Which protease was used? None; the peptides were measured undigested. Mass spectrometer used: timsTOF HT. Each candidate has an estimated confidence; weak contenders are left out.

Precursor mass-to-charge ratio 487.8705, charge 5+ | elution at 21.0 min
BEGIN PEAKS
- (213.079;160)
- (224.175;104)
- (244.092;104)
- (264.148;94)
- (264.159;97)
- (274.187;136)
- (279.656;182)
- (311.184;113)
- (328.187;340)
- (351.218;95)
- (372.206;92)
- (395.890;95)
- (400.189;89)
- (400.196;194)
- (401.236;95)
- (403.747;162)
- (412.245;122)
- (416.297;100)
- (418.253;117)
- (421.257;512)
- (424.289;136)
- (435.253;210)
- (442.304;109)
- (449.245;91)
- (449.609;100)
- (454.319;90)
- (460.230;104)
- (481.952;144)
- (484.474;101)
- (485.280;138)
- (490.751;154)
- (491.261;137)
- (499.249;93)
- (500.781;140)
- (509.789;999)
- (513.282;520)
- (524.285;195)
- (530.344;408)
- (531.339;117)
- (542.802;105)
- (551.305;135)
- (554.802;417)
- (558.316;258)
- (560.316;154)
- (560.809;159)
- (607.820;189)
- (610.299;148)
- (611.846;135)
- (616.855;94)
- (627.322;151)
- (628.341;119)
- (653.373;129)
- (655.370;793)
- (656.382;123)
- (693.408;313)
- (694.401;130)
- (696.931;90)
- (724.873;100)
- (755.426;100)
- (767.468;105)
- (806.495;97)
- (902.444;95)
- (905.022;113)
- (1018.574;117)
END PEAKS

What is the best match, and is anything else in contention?
RENLNKLMTNLKSTHPHFVR
Certainty: very strong
Runners-up: none close

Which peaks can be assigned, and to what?
274.19 = y2; 279.66 = y4(2+); 328.19 = y5(2+); 400.20 = b3; 421.26 = y3; 490.75 = y8(2+); 491.26 = b8-18(2+); 513.28 = b4; 554.80 = y9(2+); 558.32 = y4; 607.82 = b10(2+); 610.30 = b5-17; 627.32 = b5; 655.37 = y5; 755.43 = b6; 1018.57 = y17(2+)
Probable co-eluting peptide: KVLTPDLYNKLR (3+, m/z 487.29): 416.30 = y3; 442.30 = b4; 530.34 = y4; 693.41 = y5; 767.47 = b7; 806.50 = y6